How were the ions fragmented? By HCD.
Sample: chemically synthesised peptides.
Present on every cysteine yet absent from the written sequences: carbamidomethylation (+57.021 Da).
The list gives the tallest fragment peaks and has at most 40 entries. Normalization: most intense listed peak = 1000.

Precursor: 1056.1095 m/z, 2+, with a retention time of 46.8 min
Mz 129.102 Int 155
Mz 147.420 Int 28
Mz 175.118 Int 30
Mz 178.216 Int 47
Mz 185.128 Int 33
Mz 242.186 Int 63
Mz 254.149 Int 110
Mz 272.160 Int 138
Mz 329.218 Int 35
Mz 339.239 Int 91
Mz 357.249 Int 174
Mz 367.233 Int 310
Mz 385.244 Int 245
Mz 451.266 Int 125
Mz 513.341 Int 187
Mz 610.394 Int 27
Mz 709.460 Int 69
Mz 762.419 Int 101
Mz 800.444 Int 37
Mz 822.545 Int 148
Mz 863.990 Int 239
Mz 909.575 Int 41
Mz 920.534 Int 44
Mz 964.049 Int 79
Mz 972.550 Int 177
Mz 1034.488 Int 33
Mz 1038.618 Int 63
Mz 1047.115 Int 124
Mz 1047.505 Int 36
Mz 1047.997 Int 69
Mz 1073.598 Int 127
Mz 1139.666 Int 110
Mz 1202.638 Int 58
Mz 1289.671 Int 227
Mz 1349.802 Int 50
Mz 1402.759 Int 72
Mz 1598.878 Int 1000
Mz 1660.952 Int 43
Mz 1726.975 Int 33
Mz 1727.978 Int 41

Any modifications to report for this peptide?
The answer is no.

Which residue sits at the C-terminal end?
Arginine, i.e. R.

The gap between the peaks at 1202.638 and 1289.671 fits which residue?
The distance between the peaks is 87.033, which fits the residue mass of serine (S), 87.032.

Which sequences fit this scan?
1. IASIKPVISETPLPVDLYR (very high)

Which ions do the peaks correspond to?
175.12 (y_1+), 451.27 (y_3+), 762.42 (y_6+), 972.55 (y_8+), 1073.60 (y_9+), 1202.64 (y_10+), 1289.67 (y_11+), 1402.76 (y_12+), 1598.88 (y_14+), 1726.98 (y_15+), 863.99 (y_15++), 920.53 (y_16++), 964.05 (y_17++), 185.13 (b_2+), 272.16 (b_3+), 385.24 (b_4+), 513.34 (b_5+), 610.39 (b_6+), 709.46 (b_7+), 822.55 (b_8+), 909.58 (b_9+), 1038.62 (b_10+), 1139.67 (b_11+), 1349.80 (b_13+), 1660.95 (b_16+), 254.15 (b_3-H2O+), 367.23 (b_4-H2O+), 357.25 (a_4+), 242.19 (internal IK), 329.22 (internal SIK), 339.24 (internal IKP), 1727.98 (y_15+ isotope)

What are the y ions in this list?
y1, y3, y6, y8, y9, y10, y11, y12, y14, y15, y16 and y17.

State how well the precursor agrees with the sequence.
The computed m/z is 1056.1092; the error is therefore +0.3 ppm.

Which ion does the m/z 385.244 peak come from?
Identity of m/z 385.244: b_4+ - the first 4 residues (IASI), charge 1+.

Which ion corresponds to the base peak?
The peak at m/z 1598.878 is y_14+: the last 14 residues (PVISETPLPVDLYR), charge 1+.